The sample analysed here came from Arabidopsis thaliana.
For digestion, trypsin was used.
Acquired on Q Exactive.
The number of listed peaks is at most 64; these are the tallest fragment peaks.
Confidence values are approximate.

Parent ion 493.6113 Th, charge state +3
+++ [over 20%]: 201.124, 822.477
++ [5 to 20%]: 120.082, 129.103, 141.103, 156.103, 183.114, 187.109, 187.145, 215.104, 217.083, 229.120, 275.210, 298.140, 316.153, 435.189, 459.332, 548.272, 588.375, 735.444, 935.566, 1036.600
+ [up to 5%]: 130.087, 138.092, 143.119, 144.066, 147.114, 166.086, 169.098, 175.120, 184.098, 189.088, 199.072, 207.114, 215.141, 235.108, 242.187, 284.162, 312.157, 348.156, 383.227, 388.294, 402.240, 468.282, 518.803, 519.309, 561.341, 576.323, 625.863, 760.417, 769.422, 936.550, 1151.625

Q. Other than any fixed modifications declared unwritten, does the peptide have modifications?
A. No, there is none to report.

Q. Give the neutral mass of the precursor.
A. 1477.812 Da, the result of (m/z minus 1.00728) times 3.

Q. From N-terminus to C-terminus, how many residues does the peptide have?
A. 13 residues.

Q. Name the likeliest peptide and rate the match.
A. DLVDTLSFEALKK
Est. probability: 99%
Alternatives: none close

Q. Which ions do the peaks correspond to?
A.
201.12,a(2)
822.48,y(7)
229.12,b(2)
129.10,y(1)-H2O
187.15,internal-TL-CO
735.44,y(6)
215.10,internal-VD
120.08,immonium F
935.57,y(8)
275.21,y(2)
316.15,internal-VDT
298.14,internal-VDT-H2O
459.33,y(4)
187.11,internal-VD-CO
435.19,internal-SFEA
1036.60,y(9)
217.08,internal-DT
588.38,y(5)
1151.63,y(10)
147.11,y(1)
215.14,internal-TL
207.11,internal-SF-CO
130.09,y(1)-NH3
348.16,internal-FEA
235.11,internal-SF
189.09,internal-DT-CO
576.32,y(10)^2+
388.29,y(3)
199.07,internal-DT-H2O
519.31,y(9)^2+ isotope
625.86,y(11)^2+
518.80,y(9)^2+
468.28,y(8)^2+
242.19,internal-LK

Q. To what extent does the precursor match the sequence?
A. Calculated m/z: 493.6082; error: +6.3 ppm.

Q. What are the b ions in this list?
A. b2.

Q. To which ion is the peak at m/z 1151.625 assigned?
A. The peak at m/z 1151.625 is assigned to y(10), which represents the last 10 residues (DTLSFEALKK), charge 1+.